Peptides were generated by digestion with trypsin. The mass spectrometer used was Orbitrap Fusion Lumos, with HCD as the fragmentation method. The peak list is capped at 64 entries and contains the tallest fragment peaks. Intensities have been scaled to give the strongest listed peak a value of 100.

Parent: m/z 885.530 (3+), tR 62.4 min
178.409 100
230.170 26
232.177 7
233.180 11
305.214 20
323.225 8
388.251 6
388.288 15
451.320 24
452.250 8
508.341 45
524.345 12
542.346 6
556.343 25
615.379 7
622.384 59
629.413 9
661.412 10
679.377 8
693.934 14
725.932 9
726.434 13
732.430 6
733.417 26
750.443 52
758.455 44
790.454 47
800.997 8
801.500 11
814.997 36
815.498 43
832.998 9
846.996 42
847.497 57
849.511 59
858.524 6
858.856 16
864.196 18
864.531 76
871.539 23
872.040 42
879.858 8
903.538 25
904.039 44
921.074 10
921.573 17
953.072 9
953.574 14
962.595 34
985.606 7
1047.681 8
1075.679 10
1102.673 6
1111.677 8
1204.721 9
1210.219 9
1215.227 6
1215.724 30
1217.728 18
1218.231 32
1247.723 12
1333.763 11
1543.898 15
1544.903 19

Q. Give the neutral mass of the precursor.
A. By the relation M = (m/z − 1.00728) × 3, M is 2653.568 Da.

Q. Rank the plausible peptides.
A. [+304.2071]-M[+15.9949]LNK[+304.2071]PIEEIIVQNGK[+304.2071] (confidence 99%)

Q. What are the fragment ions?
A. whole tag (305.214), y1 (451.320), b1 (452.250), y2 (508.341), b4++ (556.343), b3-CH4SO (615.379), y3 (622.384), b6++ (661.412), b3 (679.377), b7++ (725.932), b7++ M+1 (726.434), y4-H2O (732.430), y4-NH3 (733.417), y4 (750.443), b8++ (790.454), b9++ (846.996), b9++ M+1 (847.497), y5 (849.511), prec-CH4SO+++ (864.196), prec-NH3+++ (879.858), b10++ (903.538), b10++ M+1 (904.039), b11++ (953.072), b11++ M+1 (953.574), y6 (962.595), b4-CH4SO (1047.681), y7 (1075.679), b4 (1111.677), y8 (1204.721), y9 (1333.763), y11 (1543.898), y11 M+1 (1544.903)

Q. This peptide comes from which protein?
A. Rab GDP dissociation inhibitor beta (GDI2, P50395), residues 250 to 264.